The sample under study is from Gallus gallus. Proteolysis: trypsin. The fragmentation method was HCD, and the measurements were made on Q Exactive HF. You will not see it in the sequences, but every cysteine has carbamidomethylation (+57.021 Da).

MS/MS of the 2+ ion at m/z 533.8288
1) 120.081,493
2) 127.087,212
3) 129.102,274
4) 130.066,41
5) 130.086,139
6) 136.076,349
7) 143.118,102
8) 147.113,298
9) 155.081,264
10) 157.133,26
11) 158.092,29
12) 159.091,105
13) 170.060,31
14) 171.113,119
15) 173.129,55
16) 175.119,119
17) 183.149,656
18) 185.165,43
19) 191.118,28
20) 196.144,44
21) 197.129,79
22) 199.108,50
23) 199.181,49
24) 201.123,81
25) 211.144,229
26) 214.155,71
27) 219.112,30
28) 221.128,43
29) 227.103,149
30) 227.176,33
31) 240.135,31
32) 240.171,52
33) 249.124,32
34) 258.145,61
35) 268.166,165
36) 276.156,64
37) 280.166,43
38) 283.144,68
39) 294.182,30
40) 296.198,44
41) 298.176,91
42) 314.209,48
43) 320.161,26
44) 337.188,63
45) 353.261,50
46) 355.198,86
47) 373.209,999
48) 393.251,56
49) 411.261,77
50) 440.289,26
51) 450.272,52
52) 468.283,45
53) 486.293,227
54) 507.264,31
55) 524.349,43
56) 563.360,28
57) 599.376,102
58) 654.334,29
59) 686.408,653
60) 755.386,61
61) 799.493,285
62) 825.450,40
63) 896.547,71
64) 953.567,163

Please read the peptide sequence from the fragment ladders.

The precursor ion at m/z 533.8288 carries charge 2+, so its neutral mass is 1065.643 Da.

Beginning at water plus a proton (19.018), read the y ions from the C-terminus:
y1 147.113: +128.095 = K
y2 276.156: +129.043 = E
y3 373.209: +97.053 = P
y4 486.293: +113.084 = L/I
y5 599.376: +113.083 = L/I
y6 686.408: +87.032 = S
y7 799.493: +113.085 = L/I
y8 896.547: +97.054 = P
y9 953.567: +57.020 = G
The gap from the last y ion to the whole peptide (MH+) is 113.08, which corresponds to L/I

b ions: N-terminus first, starting mass one proton (1.007):
b2 171.113: +170.106 = tentatively A + V, or G + L/I, order unknown
b3 268.166: +97.053 = P
b5 468.283: +200.117 = tentatively L/I + S, or T + V, order unknown

Result: LGPLSILPEK, 1065.643 Da (calculated). The masses do not tell L from I, so that choice is not read from the ladders.

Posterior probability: 0.99
Annotated peaks: 127.087 GP-CO internal; 129.102 y1-H2O; 130.086 y1-NH3; 143.118 a2; 147.113 y1; 155.081 GP internal; 171.113 b2; 173.129 LS-CO internal; 183.149 PL-CO internal; 199.108 PE-CO internal; 199.181 IL-CO internal; 201.123 LS internal; 211.144 PL internal; 227.103 PE internal; 227.176 IL internal; 240.171 a3; 258.145 y2-H2O; 268.166 b3; 276.156 y2; 280.166 PLS-H2O internal; 296.198 LSI-H2O internal; 298.176 PLS internal; 314.209 LSI internal; 355.198 y3-H2O; 373.209 y3; 411.261 PLSI internal; 440.289 a5; 450.272 b5-H2O; 468.283 b5; 486.293 y4; 563.360 b6-H2O; 599.376 y5; 686.408 y6; 799.493 y7; 896.547 y8; 953.567 y9